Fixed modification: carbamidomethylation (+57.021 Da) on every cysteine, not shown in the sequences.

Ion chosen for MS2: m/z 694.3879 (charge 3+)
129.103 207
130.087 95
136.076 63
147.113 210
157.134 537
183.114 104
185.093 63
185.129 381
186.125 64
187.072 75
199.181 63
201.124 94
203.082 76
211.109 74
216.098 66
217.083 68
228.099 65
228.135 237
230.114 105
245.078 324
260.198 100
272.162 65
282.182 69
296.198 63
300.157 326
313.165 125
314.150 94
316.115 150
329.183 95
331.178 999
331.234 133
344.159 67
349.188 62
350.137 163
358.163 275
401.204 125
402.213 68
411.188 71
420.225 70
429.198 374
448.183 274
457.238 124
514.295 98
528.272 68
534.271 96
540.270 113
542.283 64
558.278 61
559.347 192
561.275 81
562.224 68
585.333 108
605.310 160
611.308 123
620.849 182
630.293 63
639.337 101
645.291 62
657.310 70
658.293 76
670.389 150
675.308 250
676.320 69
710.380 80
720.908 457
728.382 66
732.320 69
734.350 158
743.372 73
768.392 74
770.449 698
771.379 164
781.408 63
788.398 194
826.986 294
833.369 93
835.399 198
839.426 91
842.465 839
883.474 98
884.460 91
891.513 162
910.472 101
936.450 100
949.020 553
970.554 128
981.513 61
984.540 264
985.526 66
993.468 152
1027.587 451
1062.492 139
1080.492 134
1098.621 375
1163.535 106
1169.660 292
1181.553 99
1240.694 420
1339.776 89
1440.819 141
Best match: LADEIVTVAAAGKPADLDALK 0.99
Theoretical neutral mass: 2080.1416 Da
Mass error: +0.1 ppm
Order not fixed by the main ion series: P14-D16, L17-D18
Marked peaks: 842.465: y8, 770.449: y16++, 949.020: y19++, 157.134: a2, 720.908: y15++, 1027.587: y10, 1240.694: y13, 185.129: b2, 1098.621: y11, 429.198: b4, 300.157: b3, 245.078: internal DE, 826.986: y17++, 1169.660: y12, 358.163: internal DEI, 984.540: y20++, 147.113: y1, 129.103: y1-H2O, 559.347: y5, 620.849: y13++, 891.513: y18++, 316.115: internal ADE, 670.389: y14++, 1440.819: y15, 331.234: y3, 970.554: y9, 401.204: a4, 585.333: y12++, 183.114: internal VT-H2O, 260.198: y2, 514.295: y10++, 130.087: y1-NH3, 201.124: internal VT, 1339.776: y14, 187.072: internal AD, 411.188: b4-H2O, 217.083: internal DE-CO, 728.382: y7-NH3, 272.162: a3, 542.283: b5, 186.125: internal GK

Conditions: Enzyme: trypsin. Note that the data were acquired on Q Exactive with HCD fragmentation.